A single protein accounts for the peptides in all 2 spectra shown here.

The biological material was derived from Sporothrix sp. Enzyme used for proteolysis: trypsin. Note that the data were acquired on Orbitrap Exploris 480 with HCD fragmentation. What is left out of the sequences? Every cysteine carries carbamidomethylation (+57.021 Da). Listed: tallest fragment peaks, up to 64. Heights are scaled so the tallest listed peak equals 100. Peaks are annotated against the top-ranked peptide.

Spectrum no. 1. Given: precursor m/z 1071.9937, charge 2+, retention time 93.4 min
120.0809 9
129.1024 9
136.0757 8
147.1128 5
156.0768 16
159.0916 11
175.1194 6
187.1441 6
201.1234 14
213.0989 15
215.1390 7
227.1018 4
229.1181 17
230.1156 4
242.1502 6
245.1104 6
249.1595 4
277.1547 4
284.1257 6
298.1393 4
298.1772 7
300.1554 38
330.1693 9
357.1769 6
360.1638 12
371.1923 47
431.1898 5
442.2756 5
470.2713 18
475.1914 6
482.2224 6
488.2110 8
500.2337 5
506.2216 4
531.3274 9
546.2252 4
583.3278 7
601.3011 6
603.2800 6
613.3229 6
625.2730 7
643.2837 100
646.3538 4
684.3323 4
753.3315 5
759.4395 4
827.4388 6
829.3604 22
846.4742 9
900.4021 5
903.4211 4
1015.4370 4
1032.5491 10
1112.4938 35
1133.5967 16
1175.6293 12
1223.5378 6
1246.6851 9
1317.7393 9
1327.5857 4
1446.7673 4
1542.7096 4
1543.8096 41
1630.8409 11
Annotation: 156.0768 = y1 +H, 213.0989 = y2 +G, 360.1638 = y3 +F, 475.1914 = y4 +D, 546.2252 = y5 +A, 643.2837 = y6 +P, 829.3604 = y7 +W, 1015.4370 = y8 +W, 1112.4938 = y9 +P, 1327.5857 = y11 +SQ, 229.1181 = b2 +DI, 300.1554 = b3 +A, 371.1923 = b4 +A, 601.3011 = b6 +VM, 903.4211 = b9 +TNS, 625.2730 = y6-H2O, 684.3323 = b7-H2O, 201.1234 = a2, 242.1502 = internal-AAV, 284.1257 = internal-PAD, 431.1898 = internal-TNSQ, 488.2110 = internal-PADFG, 753.3315 = internal-PWWPAD, 120.0809 = F immonium, 159.0916 = W immonium
Ranked matches: {"DIAAVMTNSQPWWPADFGH": 0.99}

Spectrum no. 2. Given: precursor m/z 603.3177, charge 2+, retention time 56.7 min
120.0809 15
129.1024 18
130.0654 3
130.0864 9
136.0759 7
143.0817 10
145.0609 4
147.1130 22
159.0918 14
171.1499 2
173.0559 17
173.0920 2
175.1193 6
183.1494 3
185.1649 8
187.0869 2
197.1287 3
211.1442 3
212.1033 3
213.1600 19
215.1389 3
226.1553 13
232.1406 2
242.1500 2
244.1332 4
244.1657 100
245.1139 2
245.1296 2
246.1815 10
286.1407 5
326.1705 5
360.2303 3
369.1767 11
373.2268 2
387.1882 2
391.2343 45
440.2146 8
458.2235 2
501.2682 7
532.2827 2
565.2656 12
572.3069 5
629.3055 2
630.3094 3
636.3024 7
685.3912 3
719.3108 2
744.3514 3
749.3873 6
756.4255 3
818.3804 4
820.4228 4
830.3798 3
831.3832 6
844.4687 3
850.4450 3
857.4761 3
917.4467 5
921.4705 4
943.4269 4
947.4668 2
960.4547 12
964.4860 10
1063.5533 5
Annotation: 147.1130 = y1 +K, 246.1815 = y2 +V, 850.4450 = y7, 964.4860 = y8 +N, 1063.5533 = y9 +V, 532.2827 = y9++, 143.0817 = b1 +[+43.0058]-V, 242.1500 = b2 +V, 960.4547 = b8, 129.1024 = y1-H2O, 130.0864 = y1-NH3, 947.4668 = y8-NH3, 943.4269 = b8-NH3, 120.0809 = F immonium
Ranked matches: {"[+43.0058]-VVNADRFDVK": 0.90}

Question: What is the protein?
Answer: Catalase-peroxidase (katG, A0ABP0BE29, Sporothrix eucalyptigena).

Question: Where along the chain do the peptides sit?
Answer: DIAAVMTNSQPWWPADFGH (63-81), VVNADRFDVK (722-731).

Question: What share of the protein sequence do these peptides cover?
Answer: 4% of the sequence (29 out of 768 residues).